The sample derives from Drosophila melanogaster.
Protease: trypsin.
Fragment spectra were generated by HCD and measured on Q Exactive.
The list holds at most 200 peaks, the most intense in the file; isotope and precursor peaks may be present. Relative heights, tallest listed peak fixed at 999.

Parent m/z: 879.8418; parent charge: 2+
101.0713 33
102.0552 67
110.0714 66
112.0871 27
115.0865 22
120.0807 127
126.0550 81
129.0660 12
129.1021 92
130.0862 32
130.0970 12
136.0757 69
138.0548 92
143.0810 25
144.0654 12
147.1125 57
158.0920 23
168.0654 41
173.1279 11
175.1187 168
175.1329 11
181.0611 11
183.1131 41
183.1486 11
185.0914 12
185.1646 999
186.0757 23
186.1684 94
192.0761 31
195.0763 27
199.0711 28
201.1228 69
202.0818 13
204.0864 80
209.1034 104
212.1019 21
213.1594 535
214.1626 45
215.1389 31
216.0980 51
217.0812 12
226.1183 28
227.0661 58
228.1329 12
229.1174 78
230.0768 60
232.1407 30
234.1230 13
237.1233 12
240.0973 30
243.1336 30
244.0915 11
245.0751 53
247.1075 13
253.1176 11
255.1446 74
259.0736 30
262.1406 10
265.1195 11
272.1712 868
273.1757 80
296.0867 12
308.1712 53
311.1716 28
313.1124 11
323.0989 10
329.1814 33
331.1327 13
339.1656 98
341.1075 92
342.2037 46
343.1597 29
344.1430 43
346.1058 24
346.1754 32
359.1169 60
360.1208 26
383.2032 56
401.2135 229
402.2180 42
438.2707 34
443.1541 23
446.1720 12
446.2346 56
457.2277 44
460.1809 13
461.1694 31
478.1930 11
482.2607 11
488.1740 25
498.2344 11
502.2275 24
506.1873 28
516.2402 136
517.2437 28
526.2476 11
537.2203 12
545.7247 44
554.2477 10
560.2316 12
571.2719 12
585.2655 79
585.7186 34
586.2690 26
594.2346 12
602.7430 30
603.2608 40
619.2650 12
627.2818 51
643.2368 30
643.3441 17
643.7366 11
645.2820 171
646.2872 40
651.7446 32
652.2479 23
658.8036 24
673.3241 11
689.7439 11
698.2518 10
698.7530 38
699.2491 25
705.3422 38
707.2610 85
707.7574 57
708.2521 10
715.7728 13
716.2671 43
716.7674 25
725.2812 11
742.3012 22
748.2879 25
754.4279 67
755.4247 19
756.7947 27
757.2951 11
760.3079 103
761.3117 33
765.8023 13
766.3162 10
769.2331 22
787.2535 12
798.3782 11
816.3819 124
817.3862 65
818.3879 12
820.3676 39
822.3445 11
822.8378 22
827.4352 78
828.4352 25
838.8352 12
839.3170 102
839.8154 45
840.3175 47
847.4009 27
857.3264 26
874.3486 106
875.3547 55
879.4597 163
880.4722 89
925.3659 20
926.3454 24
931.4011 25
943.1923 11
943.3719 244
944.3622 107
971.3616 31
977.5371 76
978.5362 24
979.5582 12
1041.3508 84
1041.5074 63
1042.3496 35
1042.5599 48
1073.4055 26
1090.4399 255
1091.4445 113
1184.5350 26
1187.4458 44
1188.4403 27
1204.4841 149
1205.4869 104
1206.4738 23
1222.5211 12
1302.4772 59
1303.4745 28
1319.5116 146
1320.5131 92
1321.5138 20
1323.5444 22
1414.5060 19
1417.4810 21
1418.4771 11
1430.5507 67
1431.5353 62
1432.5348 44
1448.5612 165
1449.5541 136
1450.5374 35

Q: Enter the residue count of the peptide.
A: It has 14 residues.

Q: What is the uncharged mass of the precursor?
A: Neutral mass = 2 × (m/z − 1.00728) = 1757.669 Da.

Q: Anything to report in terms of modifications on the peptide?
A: Yes: phosphorylation on S7.

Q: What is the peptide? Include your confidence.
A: IVEDNFS[Phospho]NDEDEPR (prob. 90%)

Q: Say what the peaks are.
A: 102.0552 = immonium E; 112.0871 = immonium R-NH3; 120.0807 = immonium F; 158.0920 = y1-NH3; 175.1187 = y1; 185.1646 = a2; 186.1684 = a2+i; 201.1228 = internal VE-CO; 202.0818 = internal DN-CO; 213.1594 = b2; 214.1626 = b2+i; 217.0812 = internal ED-CO; 227.0661 = internal ED-H2O; 229.1174 = internal VE; 230.0768 = internal DN; 245.0751 = internal ED; 255.1446 = y2-NH3; 272.1712 = y2; 273.1757 = y2+i; 341.1075 = internal EDN-H2O; 342.2037 = b3; 344.1430 = internal VED; 359.1169 = internal EDN; 360.1208 = internal EDN+i; 383.2032 = y3-H2O; 401.2135 = y3; 402.2180 = y3+i; 457.2277 = b4; 498.2344 = y4-H2O; 506.1873 = internal EDNF; 516.2402 = y4; 517.2437 = y4+i; 545.7247 = y9-H3PO4²⁺; 554.2477 = b5-NH3; 571.2719 = b5; 602.7430 = y10-H3PO4²⁺; 645.2820 = y5; 646.2872 = y5+i; 742.3012 = y6-H2O; 760.3079 = y6; 761.3117 = y6+i; 857.3264 = y7-NH3; 874.3486 = y7; 875.3547 = y7+i; 943.3719 = y8-H3PO4; 1041.3508 = y8; 1042.3496 = y8+i; 1090.4399 = y9-H3PO4; 1091.4445 = y9-H3PO4+i; 1204.4841 = y10-H3PO4; 1205.4869 = y10-H3PO4+i; 1319.5116 = y11-H3PO4; 1320.5131 = y11-H3PO4+i; 1321.5138 = y11-H3PO4+2i; 1417.4810 = y11; 1418.4771 = y11+i; 1448.5612 = y12-H3PO4; 1449.5541 = y12-H3PO4+i